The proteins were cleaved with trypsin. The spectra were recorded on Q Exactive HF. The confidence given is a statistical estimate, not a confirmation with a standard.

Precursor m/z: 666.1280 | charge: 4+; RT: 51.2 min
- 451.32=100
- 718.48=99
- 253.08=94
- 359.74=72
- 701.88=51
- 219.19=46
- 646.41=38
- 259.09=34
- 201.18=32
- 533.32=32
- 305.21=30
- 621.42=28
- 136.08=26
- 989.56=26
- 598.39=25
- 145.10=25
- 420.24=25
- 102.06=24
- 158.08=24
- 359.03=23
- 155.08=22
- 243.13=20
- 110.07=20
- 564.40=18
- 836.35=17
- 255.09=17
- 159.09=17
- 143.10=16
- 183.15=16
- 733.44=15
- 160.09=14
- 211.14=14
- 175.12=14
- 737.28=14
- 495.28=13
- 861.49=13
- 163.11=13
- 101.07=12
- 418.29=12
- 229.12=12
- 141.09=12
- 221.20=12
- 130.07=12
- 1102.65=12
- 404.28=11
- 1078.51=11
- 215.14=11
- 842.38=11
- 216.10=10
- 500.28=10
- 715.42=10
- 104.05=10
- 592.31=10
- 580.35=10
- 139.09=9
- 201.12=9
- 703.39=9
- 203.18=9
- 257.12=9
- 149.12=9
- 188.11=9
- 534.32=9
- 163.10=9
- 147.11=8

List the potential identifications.
(+304.21)-DLLSQQIDQGALEEVPGLK(+304.21)
Certainty: confident
Lower-ranked matches: -

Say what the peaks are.
101.07 is Imm-Q | 102.06 is Imm-E | 359.74 is y_4++ | 420.24 is b_1 | 451.32 is y_1 | 533.32 is b_2 | 564.40 is y_2 | 621.42 is y_3 | 646.41 is b_3 | 715.42 is b_4-H2O | 718.48 is y_4 | 733.44 is b_4 | 861.49 is b_5 | 989.56 is b_6 | 1102.65 is b_7

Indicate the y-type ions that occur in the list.
y1, y2, y3 and y4.

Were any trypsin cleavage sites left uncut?
Missed sites: 0.